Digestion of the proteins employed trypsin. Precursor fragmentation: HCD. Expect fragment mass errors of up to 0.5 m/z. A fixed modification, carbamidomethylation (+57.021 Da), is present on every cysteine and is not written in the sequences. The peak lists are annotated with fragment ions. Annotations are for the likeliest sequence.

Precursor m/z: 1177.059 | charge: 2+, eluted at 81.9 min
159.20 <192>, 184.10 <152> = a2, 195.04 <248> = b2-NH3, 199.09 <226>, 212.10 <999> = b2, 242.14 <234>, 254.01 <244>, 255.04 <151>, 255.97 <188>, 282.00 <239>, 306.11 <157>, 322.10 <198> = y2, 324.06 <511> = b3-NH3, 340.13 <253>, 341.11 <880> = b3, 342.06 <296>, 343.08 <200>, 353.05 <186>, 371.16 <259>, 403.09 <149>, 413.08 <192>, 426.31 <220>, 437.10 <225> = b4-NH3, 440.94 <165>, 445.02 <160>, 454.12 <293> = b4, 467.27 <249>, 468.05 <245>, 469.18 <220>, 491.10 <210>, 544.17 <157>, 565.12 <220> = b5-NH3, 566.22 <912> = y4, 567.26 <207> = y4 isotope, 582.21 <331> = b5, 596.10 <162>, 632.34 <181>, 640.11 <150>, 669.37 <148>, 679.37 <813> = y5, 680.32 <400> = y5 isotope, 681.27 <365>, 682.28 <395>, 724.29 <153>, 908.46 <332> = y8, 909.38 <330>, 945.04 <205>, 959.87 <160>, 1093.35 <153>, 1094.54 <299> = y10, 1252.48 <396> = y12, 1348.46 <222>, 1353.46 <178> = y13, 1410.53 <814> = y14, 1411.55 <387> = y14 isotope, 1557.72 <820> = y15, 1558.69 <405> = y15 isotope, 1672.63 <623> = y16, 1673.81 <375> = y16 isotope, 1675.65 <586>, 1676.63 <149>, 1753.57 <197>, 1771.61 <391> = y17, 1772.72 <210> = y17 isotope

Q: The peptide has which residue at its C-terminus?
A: Phenylalanine (F)

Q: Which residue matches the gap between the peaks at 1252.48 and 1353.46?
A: It works out to 100.98, which fits threonine (T) (residue mass 101.05).

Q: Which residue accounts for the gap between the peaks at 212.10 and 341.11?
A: The gap comes to 129.01. The residue that fits is glutamate (E), residue mass 129.04.

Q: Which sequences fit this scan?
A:
- NPELQVDFGTGTGEGGDIPFRF [very high]

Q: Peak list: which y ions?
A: y2, y4, y5, y8, y10, y12, y13, y14, y15, y16 and y17.